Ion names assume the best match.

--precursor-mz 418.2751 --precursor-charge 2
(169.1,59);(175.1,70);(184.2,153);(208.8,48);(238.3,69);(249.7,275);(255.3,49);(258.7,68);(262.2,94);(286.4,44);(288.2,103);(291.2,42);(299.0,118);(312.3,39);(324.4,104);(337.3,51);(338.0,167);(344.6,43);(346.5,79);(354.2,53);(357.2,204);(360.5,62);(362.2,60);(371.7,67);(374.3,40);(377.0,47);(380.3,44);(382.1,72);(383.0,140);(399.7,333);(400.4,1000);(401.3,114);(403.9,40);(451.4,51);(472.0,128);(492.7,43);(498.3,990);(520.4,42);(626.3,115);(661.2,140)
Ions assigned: y1 +R 175.1, y2 +I 288.2, y4 +PI 498.3, y4++ 249.7, b3 +[-17.0265]-QII 338.0, b6 +PII 661.2
Sequence: [-17.0265]-QIIPIIR
Match confidence: good
Chemical formula: C40H70N10O9
Calculated mass: 834.5327 Da
Explained intensity: 32%
Residues whose order the peaks leave open: Q1-I3, P4-I5

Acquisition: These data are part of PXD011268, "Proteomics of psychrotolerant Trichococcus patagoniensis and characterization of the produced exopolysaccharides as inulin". Source organism: Trichococcus patagoniensis. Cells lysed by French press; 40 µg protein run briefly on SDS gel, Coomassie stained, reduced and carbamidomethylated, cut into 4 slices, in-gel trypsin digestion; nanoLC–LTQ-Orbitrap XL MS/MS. The sample: strain: DSM 18806T; material: cells; treatment: growth at 30 °C; extract: French press lysate, in-gel tryptic digest; fraction: gel slice b. For digestion, trypsin was used. The data were collected using CID fragmentation. Fragment m/z values are accurate only to about 0.5.